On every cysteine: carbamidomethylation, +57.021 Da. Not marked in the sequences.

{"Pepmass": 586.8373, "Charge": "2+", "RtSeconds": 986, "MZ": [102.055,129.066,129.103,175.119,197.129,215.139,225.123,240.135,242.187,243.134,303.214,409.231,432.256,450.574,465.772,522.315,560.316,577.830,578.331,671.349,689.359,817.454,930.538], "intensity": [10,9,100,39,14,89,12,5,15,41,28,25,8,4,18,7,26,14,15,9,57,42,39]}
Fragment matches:
175.119 → y1
303.214 → y2
432.256 → y3
560.316 → y4
689.359 → y5
817.454 → y6
409.231 → y6++
930.538 → y7
465.772 → y7++
522.315 → y8++
243.134 → b2
671.349 → y5-H2O
225.123 → b2-H2O
102.055 → a1
215.139 → a2
577.830 → precursor-H2O++
242.187 → internal LK
578.331 → precursor-H2O++ 13C
Possible peptides:
1. EILKEQEKR | 0.99
Mods: none
Molecular formula: C50H89N15O17
Backbone bonds with an ion: 8 of 8
Protein match: protein deglycase (PARK7, A0A9L0SBB9)
Position in protein: 90-98
Protein's organism: Equus caballus
Measured neutral mass: 1171.660 Da
Residues whose order the peaks leave open: none

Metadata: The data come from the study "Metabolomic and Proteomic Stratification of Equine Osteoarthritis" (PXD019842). The sample analysed here came from Equus caballus. The sample: material: synovial fluid; extract: native (no depletion). The digesting enzyme was trypsin. Mass spectrometer: Q Exactive.